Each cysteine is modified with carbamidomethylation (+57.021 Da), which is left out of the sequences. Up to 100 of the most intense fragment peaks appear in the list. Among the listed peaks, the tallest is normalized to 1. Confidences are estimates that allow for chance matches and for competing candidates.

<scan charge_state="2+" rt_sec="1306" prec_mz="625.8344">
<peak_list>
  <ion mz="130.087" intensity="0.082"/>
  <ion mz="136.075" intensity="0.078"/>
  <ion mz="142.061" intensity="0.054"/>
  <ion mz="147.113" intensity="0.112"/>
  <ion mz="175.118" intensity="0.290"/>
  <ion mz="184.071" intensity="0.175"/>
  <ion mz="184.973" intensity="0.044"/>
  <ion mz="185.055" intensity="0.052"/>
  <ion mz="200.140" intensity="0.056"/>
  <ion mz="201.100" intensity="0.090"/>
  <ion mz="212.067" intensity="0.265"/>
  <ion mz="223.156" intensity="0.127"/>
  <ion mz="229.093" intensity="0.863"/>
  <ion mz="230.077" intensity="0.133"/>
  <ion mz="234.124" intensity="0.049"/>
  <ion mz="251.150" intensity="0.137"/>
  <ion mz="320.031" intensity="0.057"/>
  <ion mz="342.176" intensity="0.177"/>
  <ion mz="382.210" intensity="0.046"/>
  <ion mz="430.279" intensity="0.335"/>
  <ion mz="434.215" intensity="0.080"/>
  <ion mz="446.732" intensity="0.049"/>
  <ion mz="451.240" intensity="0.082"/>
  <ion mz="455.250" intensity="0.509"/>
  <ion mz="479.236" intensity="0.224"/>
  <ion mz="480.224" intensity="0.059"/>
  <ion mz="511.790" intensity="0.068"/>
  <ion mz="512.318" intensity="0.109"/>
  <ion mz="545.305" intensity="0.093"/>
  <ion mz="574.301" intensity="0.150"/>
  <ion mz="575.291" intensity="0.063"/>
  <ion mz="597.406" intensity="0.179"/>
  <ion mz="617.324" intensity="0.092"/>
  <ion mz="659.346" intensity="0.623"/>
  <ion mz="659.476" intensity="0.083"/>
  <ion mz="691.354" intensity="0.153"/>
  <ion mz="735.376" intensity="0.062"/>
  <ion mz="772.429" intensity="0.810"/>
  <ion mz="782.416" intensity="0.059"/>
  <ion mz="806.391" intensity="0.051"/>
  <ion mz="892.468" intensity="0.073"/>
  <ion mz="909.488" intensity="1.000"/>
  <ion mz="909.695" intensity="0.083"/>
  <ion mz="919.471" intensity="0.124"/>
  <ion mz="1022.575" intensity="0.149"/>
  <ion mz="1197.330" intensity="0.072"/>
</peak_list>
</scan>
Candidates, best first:
  NNIHINDAAIR (confidence 99%)
PTMs: none
Bonds covered: 7 of 10
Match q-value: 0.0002
Measured neutral mass: 1249.654 Da
Matched peaks: 175.118 -> y1 | 201.100 -> a2 | 212.067 -> b2-NH3 | 223.156 -> int(IH-CO) | 229.093 -> b2 | 230.077 -> int(ND) | 251.150 -> int(IH) | 342.176 -> b3 | 430.279 -> y4 | 446.732 -> y8-NH3^2+ | 451.240 -> a4 | 455.250 -> y8^2+ | 479.236 -> b4 | 511.790 -> y9^2+ | 545.305 -> y5 | 575.291 -> b5-NH3 | 617.324 -> precursor-NH3^2+ | 659.346 -> y6 | 772.429 -> y7 | 892.468 -> y8-NH3 | 909.488 -> y8 | 1022.575 -> y9

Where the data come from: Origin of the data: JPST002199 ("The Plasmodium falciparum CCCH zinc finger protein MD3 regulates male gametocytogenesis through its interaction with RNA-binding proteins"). Sample conditions: organism: Plasmodium falciparum. Digestion protease: trypsin. The fragmentation method was HCD.